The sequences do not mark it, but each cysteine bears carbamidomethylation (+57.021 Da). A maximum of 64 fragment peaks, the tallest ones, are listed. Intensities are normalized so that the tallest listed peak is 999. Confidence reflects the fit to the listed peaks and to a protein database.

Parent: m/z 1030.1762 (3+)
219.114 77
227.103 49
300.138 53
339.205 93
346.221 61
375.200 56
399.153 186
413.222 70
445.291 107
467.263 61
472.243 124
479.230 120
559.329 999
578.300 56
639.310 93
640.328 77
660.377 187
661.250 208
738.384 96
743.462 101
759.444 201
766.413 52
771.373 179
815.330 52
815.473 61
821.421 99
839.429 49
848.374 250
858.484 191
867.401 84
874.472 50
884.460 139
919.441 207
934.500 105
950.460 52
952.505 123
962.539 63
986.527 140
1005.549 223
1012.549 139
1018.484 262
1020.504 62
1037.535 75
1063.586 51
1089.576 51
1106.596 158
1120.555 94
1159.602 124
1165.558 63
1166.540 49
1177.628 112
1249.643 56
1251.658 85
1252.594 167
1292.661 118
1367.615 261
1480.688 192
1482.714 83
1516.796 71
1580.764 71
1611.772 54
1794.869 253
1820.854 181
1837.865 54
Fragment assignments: 339.205 (int PLQ), 346.221 (y2), 399.153 (int PEGD), 445.291 (y3), 467.263 (int PLQQ), 639.310 (int PLQQGD), 661.250 (int PEGDFD), 743.462 (y6), 766.413 (b7), 858.484 (y7), 919.441 (y16(2+)), 1005.549 (y8), 1020.504 (b10-NH3), 1037.535 (b10), 1089.576 (y9-NH3), 1106.596 (y9), 1120.555 (b11-H2O), 1159.602 (y10-H2O), 1177.628 (y10), 1251.658 (b12), 1292.661 (y11), 1611.772 (y14), 1820.854 (y16-NH3), 1837.865 (y16)
First choice: DALPLQQGDVTLPEGDFDATFDAQVVK(carb)R
Probability correct: 40%
Could also be: anything else (confidence 60%)
Measured neutral mass: 3087.507 Da

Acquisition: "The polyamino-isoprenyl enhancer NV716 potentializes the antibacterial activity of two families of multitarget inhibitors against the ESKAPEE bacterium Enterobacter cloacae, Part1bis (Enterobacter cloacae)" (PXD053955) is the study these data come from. Species sampled: Enterobacter cloacae. Sample conditions: strain: ATCC 23355; material: cell lysate; extract: streptavidin enrichment of click-labelled proteins. For digestion, trypsin was used. Spectrometer: Q Exactive Plus. Multiply charged fragments may be listed at their singly charged m/z, since the data were charge-deconvoluted.